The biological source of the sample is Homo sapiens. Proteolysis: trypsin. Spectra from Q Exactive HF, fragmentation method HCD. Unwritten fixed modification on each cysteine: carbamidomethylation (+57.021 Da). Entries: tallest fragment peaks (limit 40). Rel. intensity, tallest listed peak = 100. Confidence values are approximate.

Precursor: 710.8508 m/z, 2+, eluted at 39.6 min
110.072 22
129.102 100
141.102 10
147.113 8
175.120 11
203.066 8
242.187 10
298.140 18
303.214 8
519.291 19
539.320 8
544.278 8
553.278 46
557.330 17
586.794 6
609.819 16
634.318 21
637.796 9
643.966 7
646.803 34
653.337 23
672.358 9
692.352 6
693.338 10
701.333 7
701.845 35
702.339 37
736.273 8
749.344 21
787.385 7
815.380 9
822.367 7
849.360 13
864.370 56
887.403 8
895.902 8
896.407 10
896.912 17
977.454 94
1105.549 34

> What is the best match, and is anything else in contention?
DSIKLDDDSERK 99%

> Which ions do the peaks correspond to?
mz,ion
147.113,y1
303.214,y2
519.291,y4
634.318,y5
749.344,y6
864.370,y7
977.454,y8
1105.549,y9
553.278,y9^2
609.819,y10^2
653.337,y11^2
203.066,b2
557.330,b5
672.358,b6
787.385,b7
637.796,b11^2
129.102,y1-H2O
544.278,y9-H2O^2
298.140,b3-H2O
539.320,b5-H2O
701.845,prec-H2O^2
702.339,prec-NH3^2
242.187,internal IK